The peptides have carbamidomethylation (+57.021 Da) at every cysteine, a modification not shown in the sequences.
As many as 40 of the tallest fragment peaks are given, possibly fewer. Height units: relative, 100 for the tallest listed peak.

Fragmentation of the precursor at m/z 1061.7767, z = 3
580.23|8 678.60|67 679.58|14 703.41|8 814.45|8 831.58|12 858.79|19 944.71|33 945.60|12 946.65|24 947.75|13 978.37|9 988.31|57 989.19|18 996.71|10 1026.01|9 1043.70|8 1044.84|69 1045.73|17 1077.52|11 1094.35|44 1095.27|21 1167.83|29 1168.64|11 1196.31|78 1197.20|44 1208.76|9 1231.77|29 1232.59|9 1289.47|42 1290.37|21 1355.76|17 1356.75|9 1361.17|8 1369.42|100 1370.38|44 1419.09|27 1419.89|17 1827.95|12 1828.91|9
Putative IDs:
- EGCVCDAGFVLSGDTCVPVGQ[+0.9840]CGCLHDGR (moderate)
Explained peaks:
580.23|8 [y5-NH3] 678.60|67 [y12²⁺] 679.58|14 [?] 703.41|8 [b6-H2O] 814.45|8 [y7] 831.58|12 [?] 858.79|19 [y15²⁺] 944.71|33 [y17²⁺] 945.60|12 [?] 946.65|24 [y26³⁺] 947.75|13 [?] 978.37|9 [b9-H2O] 988.31|57 [y18²⁺] 989.19|18 [?] 996.71|10 [?] 1026.01|9 [?] 1043.70|8 [?] 1044.84|69 [y19²⁺] 1045.73|17 [?] 1077.52|11 [b10-H2O] 1094.35|44 [y20²⁺] 1095.27|21 [?] 1167.83|29 [y21²⁺] 1168.64|11 [?] 1196.31|78 [y22²⁺] 1197.20|44 [?] 1208.76|9 [?] 1231.77|29 [?] 1232.59|9 [?] 1289.47|42 [y24²⁺] 1290.37|21 [?] 1355.76|17 [?] 1356.75|9 [?] 1361.17|8 [?] 1369.42|100 [y25²⁺] 1370.38|44 [?] 1419.09|27 [b26²⁺ or y26²⁺] 1419.89|17 [?] 1827.95|12 [b17] 1828.91|9 [b17 13C]

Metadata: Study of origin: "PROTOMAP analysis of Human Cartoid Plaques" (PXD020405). The sample analysed here came from Homo sapiens. Peptides were generated by digestion with trypsin. The data were collected using CID fragmentation. Fragment masses are of low resolution, good to about 0.5 m/z.